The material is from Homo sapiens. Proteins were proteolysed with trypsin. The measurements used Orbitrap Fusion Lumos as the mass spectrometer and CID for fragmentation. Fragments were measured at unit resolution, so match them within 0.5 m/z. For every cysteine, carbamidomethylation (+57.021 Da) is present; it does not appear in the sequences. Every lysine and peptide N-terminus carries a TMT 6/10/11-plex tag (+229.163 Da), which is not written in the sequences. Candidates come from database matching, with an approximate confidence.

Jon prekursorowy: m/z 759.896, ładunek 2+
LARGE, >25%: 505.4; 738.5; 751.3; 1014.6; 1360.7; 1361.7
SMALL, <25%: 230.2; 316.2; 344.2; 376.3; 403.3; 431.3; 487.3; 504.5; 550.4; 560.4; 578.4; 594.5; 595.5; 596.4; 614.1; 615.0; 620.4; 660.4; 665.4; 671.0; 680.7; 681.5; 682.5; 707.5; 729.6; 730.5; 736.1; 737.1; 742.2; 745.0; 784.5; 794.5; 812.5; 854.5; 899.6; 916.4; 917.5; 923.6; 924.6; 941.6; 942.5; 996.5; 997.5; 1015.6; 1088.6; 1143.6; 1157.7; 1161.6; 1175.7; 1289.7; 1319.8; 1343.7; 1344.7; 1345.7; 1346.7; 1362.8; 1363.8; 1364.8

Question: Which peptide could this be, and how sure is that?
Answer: NSFSFSDEK - 99%

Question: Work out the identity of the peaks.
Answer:
- y(1), 376.3
- y(2), 505.4
- y(3), 620.4
- y(4), 707.5
- y(5), 854.5
- y(6), 941.6
- y(7), 1088.6
- y(8), 1175.7
- b(1), 344.2
- b(2), 431.3
- b(3), 578.4
- b(4), 665.4
- b(5), 812.5
- b(6), 899.6
- b(7), 1014.6
- b(8), 1143.6
- y(2)-H2O, 487.3
- y(6)-H2O, 923.6
- y(6)-NH3, 924.6
- y(8)-H2O, 1157.7
- b(3)-H2O, 560.4
- b(5)-H2O, 794.5
- b(7)-H2O, 996.5
- a(1), 316.2
- a(2), 403.3
- a(3), 550.4
- a(5), 784.5
- precursor-H2O++, 751.3
- y(6) isotope, 942.5
- b(7) isotope, 1015.6

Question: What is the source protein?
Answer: Regulator of cell cycle RGCC (RGCC, Q9H4X1), residues 86 to 94.